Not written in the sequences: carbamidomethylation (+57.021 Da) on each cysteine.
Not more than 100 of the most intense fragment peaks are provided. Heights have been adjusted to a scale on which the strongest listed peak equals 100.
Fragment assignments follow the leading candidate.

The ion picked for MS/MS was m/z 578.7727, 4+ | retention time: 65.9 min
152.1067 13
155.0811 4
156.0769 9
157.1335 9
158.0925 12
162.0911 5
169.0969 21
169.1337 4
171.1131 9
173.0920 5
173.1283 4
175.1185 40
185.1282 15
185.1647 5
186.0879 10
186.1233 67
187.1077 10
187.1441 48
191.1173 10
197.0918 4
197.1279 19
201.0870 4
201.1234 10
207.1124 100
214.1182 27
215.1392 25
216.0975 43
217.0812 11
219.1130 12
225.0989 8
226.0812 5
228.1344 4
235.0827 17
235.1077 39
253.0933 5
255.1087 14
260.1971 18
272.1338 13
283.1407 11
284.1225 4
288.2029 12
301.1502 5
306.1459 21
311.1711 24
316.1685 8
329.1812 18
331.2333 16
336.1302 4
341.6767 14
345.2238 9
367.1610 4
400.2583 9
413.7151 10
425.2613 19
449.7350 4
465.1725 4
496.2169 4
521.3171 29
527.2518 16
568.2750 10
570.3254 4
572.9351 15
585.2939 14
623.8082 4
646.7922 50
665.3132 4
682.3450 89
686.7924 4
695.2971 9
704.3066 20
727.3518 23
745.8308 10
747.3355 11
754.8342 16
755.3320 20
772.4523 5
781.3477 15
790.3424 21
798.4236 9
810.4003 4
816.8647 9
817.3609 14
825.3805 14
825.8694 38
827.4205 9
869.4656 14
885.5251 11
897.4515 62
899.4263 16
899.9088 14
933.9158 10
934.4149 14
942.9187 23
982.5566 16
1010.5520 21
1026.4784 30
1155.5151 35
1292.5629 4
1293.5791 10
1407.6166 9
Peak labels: 175.1185 is y1, 288.2029 is y2, 425.2613 is y3, 585.2939 is y4, 682.3450 is y5, 341.6767 is y5^2, 810.4003 is y6, 1026.4784 is y8, 1155.5151 is y9, 646.7922 is y10^2, 1407.6166 is y11, 704.3066 is y11^2, 754.8342 is y12^2, 790.3424 is y13^2, 825.8694 is y14^2, 942.9187 is y16^2, 215.1392 is b2, 329.1812 is b3, 158.0925 is y1-17, 665.3132 is y5-17, 695.2971 is y11-18^2, 745.8308 is y12-18^2, 781.3477 is y13-18^2, 816.8647 is y14-18^2, 817.3609 is y14-17^2, 933.9158 is y16-18^2, 934.4149 is y16-17^2, 197.1279 is b2-18, 311.1711 is b3-18, 187.1441 is a2, 155.0811 is AT-18 internal, 169.0969 is VS-18 internal, 173.0920 is AT internal, 186.1233 is NV-28 internal, 187.1077 is VS internal, 191.1173 is FA-28 internal, 207.1124 is SF-28 internal, 214.1182 is NV internal, 216.0975 is TN internal, 217.0812 is TN(deam) internal, 219.1130 is FA internal, 225.0989 is N(deam)H-28 internal, 235.1077 is SF internal, 253.0933 is N(deam)H internal, 283.1407 is NVS-18 internal, 301.1502 is NVS internal, 306.1459 is SFA internal, 755.3320 is y12^2 13C
Sequences that fit:
1. LTNVSFAATN(deam)HEESQPCHLR (almost certain, 99%)
PTMs: deamidation on N10 | Chemical formula: C97H150N30O34S | Calculated monoisotopic mass: 2311.0651 Da | Error: -1.5 ppm | From protein: Electron transfer flavoprotein-ubiquinone oxidoreductase (SPO0316, Q5LXA0) | Order not fixed by the main ion series: L1-T2, S5-F6, E13-S14

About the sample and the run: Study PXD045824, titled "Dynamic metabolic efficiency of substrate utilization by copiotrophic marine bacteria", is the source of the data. The study covers Alteromonas macleodii and Ruegeria pomeroyi DSS-3. Recorded for this sample: strain: DSS-3; material: cells; medium: acetate. Proteolytic enzyme: trypsin. MS instrument: Orbitrap Fusion.